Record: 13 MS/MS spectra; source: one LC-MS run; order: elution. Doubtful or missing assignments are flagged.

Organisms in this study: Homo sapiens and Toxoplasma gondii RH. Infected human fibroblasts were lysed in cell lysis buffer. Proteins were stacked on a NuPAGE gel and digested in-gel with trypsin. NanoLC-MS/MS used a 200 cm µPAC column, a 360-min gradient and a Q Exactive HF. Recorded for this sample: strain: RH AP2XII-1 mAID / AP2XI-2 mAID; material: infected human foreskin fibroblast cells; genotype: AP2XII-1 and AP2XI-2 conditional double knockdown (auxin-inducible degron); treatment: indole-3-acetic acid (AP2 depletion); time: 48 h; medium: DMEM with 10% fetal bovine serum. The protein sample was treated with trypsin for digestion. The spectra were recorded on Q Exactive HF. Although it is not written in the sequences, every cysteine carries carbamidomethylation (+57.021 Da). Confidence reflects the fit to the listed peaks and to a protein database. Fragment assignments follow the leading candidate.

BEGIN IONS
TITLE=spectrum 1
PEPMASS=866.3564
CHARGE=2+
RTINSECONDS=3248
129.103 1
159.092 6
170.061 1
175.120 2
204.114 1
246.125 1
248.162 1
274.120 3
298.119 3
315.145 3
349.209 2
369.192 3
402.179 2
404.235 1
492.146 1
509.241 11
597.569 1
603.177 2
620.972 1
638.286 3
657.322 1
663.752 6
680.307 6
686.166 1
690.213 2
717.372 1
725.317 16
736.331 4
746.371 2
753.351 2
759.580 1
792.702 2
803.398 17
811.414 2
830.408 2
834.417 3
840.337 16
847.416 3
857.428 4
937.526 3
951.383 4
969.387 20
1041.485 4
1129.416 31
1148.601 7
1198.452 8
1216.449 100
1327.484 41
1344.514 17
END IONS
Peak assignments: 129.10 -> y1-H2O+, 159.09 -> immonium W, 246.13 -> int(SW-CO), 248.16 -> y2+, 274.12 -> int(SW), 315.15 -> int(WQ), 349.21 -> y3+, 369.19 -> b3-H2O+, 402.18 -> int(SWQ), 509.24 -> y4+, 638.29 -> y5+, 663.75 -> y11-H2O++, 725.32 -> y6+, 840.34 -> y7+, 951.38 -> y8-H2O+, 969.39 -> y8+, 1129.42 -> y9+, 1198.45 -> y10-H2O+, 1216.45 -> y10+, 1327.48 -> y11-NH3+, 1344.51 -> y11+
Best match: ISWQSCEDSECTTK via the M+1 peak - 0.99
Intensity explained: 78%; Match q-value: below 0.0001; Species: Toxoplasma gondii

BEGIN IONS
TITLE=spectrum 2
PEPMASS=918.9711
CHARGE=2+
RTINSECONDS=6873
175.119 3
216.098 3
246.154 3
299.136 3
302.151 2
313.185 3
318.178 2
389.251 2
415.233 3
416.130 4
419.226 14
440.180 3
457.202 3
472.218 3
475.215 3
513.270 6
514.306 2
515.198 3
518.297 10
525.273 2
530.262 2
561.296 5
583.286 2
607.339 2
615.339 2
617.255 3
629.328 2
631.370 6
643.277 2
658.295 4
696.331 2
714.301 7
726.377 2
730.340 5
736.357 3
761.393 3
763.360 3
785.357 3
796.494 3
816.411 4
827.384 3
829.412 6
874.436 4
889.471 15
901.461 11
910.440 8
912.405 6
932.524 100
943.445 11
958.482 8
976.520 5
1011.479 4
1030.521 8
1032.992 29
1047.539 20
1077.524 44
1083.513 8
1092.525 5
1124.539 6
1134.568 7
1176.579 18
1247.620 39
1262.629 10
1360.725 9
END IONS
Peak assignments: 216.10 -> int(SQ), 302.15 -> int(PGF), 318.18 -> y3+, 415.23 -> int(PGFL), 419.23 -> y4+, 457.20 -> b5-H2O+, 475.22 -> b5+, 514.31 -> int(PGFLV), 518.30 -> y5+, 631.37 -> y6+, 874.44 -> y17++, 932.52 -> y9+, 1030.52 -> y10-NH3+, 1047.54 -> y10+, 1176.58 -> y11+, 1247.62 -> y12+, 1360.73 -> y13+
Best match: SASQTLAEDPGFLVTNGK via the M+2 peak - 0.99
Intensity explained: 46%; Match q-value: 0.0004

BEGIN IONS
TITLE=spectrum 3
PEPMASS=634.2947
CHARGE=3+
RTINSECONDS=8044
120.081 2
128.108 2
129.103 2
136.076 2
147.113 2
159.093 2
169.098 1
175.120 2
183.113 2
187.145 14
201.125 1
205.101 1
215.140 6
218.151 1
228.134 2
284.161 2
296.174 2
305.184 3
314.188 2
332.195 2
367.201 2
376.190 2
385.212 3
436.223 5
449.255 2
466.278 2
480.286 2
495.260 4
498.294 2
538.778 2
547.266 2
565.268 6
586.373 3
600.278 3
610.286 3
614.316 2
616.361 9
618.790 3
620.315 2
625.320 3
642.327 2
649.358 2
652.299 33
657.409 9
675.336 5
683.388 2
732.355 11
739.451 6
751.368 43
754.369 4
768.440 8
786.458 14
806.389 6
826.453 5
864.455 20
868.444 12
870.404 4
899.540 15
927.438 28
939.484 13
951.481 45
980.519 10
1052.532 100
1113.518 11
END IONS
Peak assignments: 120.08 -> immonium F, 159.09 -> immonium W, 175.12 -> y1+, 538.78 -> y9++, 610.29 -> y10-NH3++, 616.36 -> y5+, 618.79 -> y10++, 675.34 -> y11++, 806.39 -> y13++, 868.44 -> y7+, 939.48 -> y8+
Best match: GETFDICHAHDWLAAR via the M+2 peak - 0.90
Intensity explained: 12%; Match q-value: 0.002; Species: Toxoplasma gondii

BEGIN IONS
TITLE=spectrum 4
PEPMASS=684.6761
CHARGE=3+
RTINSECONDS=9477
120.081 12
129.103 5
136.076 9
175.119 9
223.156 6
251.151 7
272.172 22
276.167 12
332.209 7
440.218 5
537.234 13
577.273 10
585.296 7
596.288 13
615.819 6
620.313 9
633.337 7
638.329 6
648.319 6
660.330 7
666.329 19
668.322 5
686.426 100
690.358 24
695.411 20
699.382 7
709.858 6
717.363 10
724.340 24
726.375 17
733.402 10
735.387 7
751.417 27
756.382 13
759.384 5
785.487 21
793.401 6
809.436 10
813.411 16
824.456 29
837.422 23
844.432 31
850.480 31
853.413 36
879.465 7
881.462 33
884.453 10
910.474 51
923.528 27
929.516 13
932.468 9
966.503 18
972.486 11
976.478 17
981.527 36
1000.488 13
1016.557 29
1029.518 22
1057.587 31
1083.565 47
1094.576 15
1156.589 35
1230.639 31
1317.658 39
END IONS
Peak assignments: 120.08 -> immonium F, 129.10 -> y1-H2O+, 615.82 -> y10++, 695.41 -> y6+, 709.86 -> y12++, 824.46 -> y7+, 844.43 -> y15-H2O++, 923.53 -> y8+, 932.47 -> y17++, 1083.57 -> y9+, 1230.64 -> y10+, 1317.66 -> y11+
Best match: EGASSSLTSFCVENLALHK via the M+2 peak - 0.90
Intensity explained: 22%; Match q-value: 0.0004

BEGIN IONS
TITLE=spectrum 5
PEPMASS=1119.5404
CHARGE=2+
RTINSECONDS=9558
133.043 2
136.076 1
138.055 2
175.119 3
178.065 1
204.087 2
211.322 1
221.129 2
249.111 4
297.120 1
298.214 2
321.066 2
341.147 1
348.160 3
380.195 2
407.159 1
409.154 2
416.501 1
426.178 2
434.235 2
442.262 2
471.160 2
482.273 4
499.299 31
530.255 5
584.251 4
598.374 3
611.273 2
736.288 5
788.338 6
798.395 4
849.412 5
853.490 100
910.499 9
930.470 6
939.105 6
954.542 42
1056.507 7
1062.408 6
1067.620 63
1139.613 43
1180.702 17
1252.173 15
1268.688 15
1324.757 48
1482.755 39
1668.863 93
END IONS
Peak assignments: 133.04 -> immonium C(cam), 175.12 -> y1+, 221.13 -> a2+, 321.07 -> int(CC), 409.15 -> b3+, 482.27 -> y4-NH3+, 499.30 -> y4+, 853.49 -> y8+, 954.54 -> y9+, 1067.62 -> y10+, 1180.70 -> y11+, 1324.76 -> y13+, 1668.86 -> y16+
Best match: TFCCPSCGSILTPSAVPNLR via the M+1 peak - 0.99
Intensity explained: 66%; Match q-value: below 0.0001

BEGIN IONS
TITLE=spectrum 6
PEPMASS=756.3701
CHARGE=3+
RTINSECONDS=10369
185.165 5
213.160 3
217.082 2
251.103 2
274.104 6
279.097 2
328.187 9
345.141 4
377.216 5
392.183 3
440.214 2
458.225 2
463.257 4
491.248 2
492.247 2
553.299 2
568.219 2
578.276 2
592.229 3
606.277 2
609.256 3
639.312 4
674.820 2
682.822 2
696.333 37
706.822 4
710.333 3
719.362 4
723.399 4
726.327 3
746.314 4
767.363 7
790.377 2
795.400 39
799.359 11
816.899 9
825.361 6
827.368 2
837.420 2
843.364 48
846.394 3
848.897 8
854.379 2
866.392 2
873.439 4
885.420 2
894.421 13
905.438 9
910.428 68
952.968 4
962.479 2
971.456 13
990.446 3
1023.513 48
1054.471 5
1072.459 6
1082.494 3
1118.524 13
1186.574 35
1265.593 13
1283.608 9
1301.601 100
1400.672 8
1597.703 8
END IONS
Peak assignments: 217.08 -> b2+, 274.10 -> b3+, 345.14 -> b4+, 440.21 -> b5-H2O+, 458.23 -> b5+, 553.30 -> b6-H2O+, 568.22 -> int(PHW[Dioxidation]D), 592.23 -> y4-NH3+, 609.26 -> y4+, 674.82 -> y10-CH4SO++, 706.82 -> y10++, 746.31 -> y5+, 767.36 -> y12-CH4SO++, 799.36 -> y12++, 816.90 -> y13-CH4SO++, 825.36 -> y6-H2O+, 843.36 -> y6+, 848.90 -> y13++, 873.44 -> y14-CH4SO++, 905.44 -> y14++, 952.97 -> y15-H2O++, 971.46 -> y7+, 1118.52 -> y8+, 1265.59 -> y9+, 1597.70 -> y12+
Best match: TDGALLVNAM[Oxidation]FFKPHW[Dioxidation]DEK - 0.85
Intensity explained: 29%; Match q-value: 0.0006; Species: Homo sapiens

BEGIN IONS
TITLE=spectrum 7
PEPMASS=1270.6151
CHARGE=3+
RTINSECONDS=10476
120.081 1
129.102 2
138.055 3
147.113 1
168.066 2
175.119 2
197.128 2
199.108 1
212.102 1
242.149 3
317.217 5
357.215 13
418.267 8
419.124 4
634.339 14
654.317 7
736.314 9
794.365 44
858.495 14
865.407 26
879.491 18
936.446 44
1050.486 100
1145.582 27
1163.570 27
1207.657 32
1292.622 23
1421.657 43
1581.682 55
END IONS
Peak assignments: 129.10 -> y1-H2O+, 147.11 -> y1+, 242.15 -> int(QL), 317.22 -> y3+, 357.22 -> b3+, 418.27 -> y4+, 419.12 -> int(CEE), 634.34 -> y6+, 794.37 -> y7+, 865.41 -> y8+, 879.49 -> b8+, 936.45 -> y9+, 1050.49 -> y10+, 1163.57 -> y11+, 1207.66 -> b11+, 1292.62 -> y12+, 1421.66 -> y13+, 1581.68 -> y14+
Best match: KIDPPSQLNTLMM[Oxidation]SSQAQLQCEEINAACSETLGK via the M+1 peak - 0.50; KIDPPSQLNTLM[Oxidation]MSSQAQLQCEEINAACSETLGK via the M+1 peak - 0.35

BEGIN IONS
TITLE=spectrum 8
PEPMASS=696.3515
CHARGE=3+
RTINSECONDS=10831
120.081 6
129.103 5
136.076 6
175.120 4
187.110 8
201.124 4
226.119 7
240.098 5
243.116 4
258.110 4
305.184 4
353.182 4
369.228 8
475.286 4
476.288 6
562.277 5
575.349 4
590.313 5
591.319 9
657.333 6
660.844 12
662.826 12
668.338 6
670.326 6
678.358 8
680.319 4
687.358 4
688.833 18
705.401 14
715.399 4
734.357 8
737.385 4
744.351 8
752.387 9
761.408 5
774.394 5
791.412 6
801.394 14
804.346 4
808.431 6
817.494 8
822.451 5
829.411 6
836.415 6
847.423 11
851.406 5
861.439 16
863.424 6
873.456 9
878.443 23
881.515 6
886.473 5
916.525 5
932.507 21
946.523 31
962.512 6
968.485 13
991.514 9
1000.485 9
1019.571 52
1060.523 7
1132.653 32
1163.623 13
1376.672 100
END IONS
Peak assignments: nothing assigned
Best match: unassigned

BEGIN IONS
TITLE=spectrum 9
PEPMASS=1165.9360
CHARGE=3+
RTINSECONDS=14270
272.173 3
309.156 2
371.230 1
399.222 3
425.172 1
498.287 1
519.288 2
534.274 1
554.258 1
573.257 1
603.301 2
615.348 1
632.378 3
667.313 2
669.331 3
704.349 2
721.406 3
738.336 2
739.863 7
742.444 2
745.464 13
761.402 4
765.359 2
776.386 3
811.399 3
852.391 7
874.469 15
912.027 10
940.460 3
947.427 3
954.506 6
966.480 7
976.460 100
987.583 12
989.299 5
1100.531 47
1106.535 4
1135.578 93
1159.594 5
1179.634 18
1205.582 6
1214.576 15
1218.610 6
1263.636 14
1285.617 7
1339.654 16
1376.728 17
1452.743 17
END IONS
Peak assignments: 272.17 -> y2+, 309.16 -> int(PPN), 632.38 -> int(PPNPLL), 976.46 -> y19++, 987.58 -> b9+, 1100.53 -> y11+, 1159.59 -> precursor-H2O+++, 1214.58 -> y12+, 1285.62 -> y13+
Best match: ELPPNPLLLPLSSTAPPTQNEANPEGNSSSGIPR via the M+1 peak - 0.60

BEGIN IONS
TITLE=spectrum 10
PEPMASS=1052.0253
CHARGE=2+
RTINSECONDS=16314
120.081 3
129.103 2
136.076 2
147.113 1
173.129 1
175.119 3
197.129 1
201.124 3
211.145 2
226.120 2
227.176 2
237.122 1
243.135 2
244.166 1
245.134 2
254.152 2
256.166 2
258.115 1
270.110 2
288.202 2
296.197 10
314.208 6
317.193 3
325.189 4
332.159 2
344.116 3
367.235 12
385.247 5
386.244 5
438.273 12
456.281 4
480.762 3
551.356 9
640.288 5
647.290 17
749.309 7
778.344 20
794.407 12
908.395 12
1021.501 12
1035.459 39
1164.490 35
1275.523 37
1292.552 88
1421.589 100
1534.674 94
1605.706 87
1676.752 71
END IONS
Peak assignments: 173.13 -> a2+, 175.12 -> y1+, 201.12 -> b2+, 227.18 -> int(IL), 243.14 -> int(LE), 256.17 -> int(LAA), 296.20 -> b3-H2O+, 314.21 -> b3+, 317.19 -> y3+, 385.25 -> int(SILA), 551.36 -> b6-H2O+, 778.34 -> y6+, 1035.46 -> y8+, 1164.49 -> y9+, 1275.52 -> y10-NH3+, 1292.55 -> y10+, 1421.59 -> y11+, 1534.67 -> y12+, 1605.71 -> y13+, 1676.75 -> y14+
Best match: LSILAALEQEQENW[Dioxidation]EAAR - 0.85
Intensity explained: 82%; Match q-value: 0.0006; Species: Toxoplasma gondii

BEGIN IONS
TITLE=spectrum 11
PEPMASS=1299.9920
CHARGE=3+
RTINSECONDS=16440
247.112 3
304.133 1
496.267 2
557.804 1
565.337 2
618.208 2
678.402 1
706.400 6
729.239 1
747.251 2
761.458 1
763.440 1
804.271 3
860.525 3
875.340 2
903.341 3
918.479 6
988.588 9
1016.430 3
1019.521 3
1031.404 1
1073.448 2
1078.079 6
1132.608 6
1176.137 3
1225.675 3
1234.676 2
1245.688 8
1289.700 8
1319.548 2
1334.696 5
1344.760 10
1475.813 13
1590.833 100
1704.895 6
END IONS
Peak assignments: 247.11 -> y2+, 304.13 -> y3+, 496.27 -> b5+, 557.80 -> b11-H2O++, 565.34 -> int(PKPEI), 618.21 -> int(PEEM[Oxidation]D), 678.40 -> a7+, 706.40 -> b7+, 747.25 -> int(PEEM[Oxidation]DE), 918.48 -> b9+, 1019.52 -> b10+, 1078.08 -> b20++, 1132.61 -> b11+, 1176.14 -> b22++, 1225.68 -> b23++, 1245.69 -> b12+, 1289.70 -> b24++, 1319.55 -> y12+, 1344.76 -> b13+, 1475.81 -> b14+, 1590.83 -> b15+
Best match: RGPANPLPDTIIVMDPKPEIPVVQPEEM[Oxidation]DEGVLGPM via the M+1 peak - 0.85
Intensity explained: 82%; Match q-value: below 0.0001

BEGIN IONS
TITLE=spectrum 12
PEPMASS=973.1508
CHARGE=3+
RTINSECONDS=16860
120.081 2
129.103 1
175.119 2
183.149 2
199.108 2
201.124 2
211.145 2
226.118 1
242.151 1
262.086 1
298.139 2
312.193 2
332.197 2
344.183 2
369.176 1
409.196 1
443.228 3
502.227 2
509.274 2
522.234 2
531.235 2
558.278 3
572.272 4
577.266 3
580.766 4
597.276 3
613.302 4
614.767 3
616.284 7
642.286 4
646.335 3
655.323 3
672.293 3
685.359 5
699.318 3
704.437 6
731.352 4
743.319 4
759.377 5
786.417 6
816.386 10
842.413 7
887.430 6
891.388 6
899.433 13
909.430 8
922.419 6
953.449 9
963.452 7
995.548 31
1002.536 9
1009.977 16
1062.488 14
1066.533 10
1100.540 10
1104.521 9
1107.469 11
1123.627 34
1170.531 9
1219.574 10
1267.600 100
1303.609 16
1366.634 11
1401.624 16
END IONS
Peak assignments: 175.12 -> y1+, 199.11 -> b2+, 312.19 -> b3+, 344.18 -> int(TEL), 443.23 -> b4+, 572.27 -> int(PIMTE), 655.32 -> b6-H2O+, 685.36 -> int(PIMTEL), 704.44 -> y6+, 786.42 -> b7+, 816.39 -> y14++, 909.43 -> y15++, 953.45 -> b16-NH3++, 995.55 -> y9+, 1009.98 -> y17++, 1066.53 -> y18++, 1123.63 -> y10+, 1303.61 -> y22++
Best match: TPIMTELINSWN[Deamidated]DYDKGAYTTTLLR - 0.60; TPIMTELIN[Deamidated]SWNDYDKGAYTTTLLR - 0.05

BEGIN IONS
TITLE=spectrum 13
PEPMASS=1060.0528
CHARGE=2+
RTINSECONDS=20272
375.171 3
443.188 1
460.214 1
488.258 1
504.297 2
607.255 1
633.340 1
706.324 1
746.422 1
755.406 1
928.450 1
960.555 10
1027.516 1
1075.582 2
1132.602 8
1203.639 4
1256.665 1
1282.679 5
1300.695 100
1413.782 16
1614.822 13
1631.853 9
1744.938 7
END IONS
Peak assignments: 375.17 -> b3+, 488.26 -> b4+, 504.30 -> y4+, 607.26 -> int(M[Oxidation]QLW[Dioxidation]), 633.34 -> y5+, 706.32 -> b5+, 746.42 -> y6+, 755.41 -> b6-CH4SO+, 960.56 -> y8+, 1075.58 -> y9+, 1132.60 -> y10+, 1203.64 -> y11+, 1282.68 -> y12-H2O+, 1300.70 -> y12+, 1413.78 -> y13+, 1614.82 -> y14-NH3+, 1631.85 -> y14+, 1744.94 -> y15+
Best match: VM[Oxidation]QLW[Dioxidation]LPAGDTLLEMVVR - 0.90
Intensity explained: 97%; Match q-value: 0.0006; Species: Toxoplasma gondii